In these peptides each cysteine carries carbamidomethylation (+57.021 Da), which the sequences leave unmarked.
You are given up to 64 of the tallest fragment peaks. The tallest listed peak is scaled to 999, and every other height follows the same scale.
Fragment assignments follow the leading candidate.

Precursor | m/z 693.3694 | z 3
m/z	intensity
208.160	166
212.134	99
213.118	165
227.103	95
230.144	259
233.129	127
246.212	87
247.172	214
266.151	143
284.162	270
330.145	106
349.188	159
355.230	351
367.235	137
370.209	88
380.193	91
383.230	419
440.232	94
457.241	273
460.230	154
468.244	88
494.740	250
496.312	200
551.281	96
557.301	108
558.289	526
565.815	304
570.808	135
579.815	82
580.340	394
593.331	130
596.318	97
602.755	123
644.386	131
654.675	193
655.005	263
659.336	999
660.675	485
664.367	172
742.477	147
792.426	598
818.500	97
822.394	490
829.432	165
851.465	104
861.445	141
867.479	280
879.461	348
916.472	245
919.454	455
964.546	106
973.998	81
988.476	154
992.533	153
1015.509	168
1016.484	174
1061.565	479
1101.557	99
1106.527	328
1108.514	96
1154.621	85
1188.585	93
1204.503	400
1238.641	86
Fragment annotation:
208.160  y2
230.144  b2-NH3
247.172  b2
266.151  internal PSV-H2O
284.162  internal PSV
355.230  y3
383.230  internal PSVV
496.312  internal PSVVI
580.340  y5
602.755  y10++
742.477  b7
867.479  y16-H3PO4++
916.472  y16++
1106.527  y10-H3PO4
1204.503  y10
1238.641  y11-H3PO4
Candidate peptides:
1) K[Label:2H(4)]NPSVVIK[Label:2H(4)]PEACS[Phospho]PQFGK[Label:2H(4)] (likely)
Neutral mass: 2077.086 Da

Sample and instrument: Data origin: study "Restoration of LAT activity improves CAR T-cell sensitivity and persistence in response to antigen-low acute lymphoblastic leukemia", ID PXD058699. Source organism: Homo sapiens. Conditions of this sample: strain: Jurkat (CD22BBz CAR clone) co-incubated with NALM6; material: cells; time: 15 min co-incubation; extract: phosphopeptides (TiO2 and Fe-NTA enrichment); fraction: high pH fraction 11. Protein cleavage by trypsin. Precursors were fragmented using HCD; instrument: Q Exactive HF-X.